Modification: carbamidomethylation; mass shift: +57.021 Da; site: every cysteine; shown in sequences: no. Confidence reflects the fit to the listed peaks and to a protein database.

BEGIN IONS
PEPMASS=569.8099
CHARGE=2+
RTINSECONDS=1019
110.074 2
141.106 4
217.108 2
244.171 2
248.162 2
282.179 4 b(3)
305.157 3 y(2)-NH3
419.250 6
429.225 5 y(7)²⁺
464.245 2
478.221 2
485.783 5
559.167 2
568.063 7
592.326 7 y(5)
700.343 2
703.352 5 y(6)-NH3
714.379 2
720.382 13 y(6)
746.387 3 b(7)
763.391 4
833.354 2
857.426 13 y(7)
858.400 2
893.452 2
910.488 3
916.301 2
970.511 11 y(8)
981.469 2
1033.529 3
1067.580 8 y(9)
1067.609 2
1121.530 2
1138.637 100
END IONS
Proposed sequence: APLHQQAAFR - secure, 99%
Mods: none
Molecular formula: C51H79N17O13
Calculated monoisotopic mass: 1137.6043 Da
Precursor mass error: +0.8 ppm
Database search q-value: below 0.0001
From protein: Amino acid transporter heavy chain SLC3A1 (Slc3a1, Q91WV7)
Taxon: Mus musculus
Order taken from the database: Q6-A7, A8-R10

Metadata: Sample from Mus musculus. The peptides come from proteins digested with trypsin. Which instrument? TripleTOF 5600.